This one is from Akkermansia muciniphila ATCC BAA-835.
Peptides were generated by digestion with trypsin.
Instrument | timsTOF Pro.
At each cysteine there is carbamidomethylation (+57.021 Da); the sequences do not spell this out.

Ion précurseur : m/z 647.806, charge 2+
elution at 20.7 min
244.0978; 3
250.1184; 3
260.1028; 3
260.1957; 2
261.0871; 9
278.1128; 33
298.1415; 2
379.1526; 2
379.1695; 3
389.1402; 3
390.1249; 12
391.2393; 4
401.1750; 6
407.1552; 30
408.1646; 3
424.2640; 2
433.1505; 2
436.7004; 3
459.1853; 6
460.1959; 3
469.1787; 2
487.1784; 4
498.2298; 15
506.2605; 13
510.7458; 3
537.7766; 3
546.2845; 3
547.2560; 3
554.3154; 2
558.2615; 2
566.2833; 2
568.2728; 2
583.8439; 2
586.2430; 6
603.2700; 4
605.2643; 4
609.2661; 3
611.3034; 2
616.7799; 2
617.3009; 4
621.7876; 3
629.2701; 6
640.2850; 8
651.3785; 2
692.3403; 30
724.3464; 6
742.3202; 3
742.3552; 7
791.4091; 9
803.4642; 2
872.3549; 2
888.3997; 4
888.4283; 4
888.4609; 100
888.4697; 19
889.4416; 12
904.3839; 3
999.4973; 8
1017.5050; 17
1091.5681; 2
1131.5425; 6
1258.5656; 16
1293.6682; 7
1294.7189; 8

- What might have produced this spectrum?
  YNEPVWDMIK (prob. 0.99)

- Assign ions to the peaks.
  260.20 [y2], 391.24 [y3], 506.26 [y4], 692.34 [y5], 791.41 [y6], 888.46 [y7], 1017.51 [y8], 1131.54 [y9], 566.28 [y9^2+], 278.11 [b2], 407.16 [b3], 603.27 [b5], 904.38 [b7], 999.50 [y8-18], 260.10 [b2-18], 261.09 [b2-17], 389.14 [b3-18], 390.12 [b3-17], 487.18 [b4-17], 586.24 [b5-17], 250.12 [a2], 433.15 [internal WDM], 498.23 [internal PVWD], 629.27 [internal PVWDM], 742.36 [internal PVWDMI]

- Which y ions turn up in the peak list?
  y2, y3, y4, y5, y6, y7, y8 and y9.

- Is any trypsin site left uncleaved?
  Zero.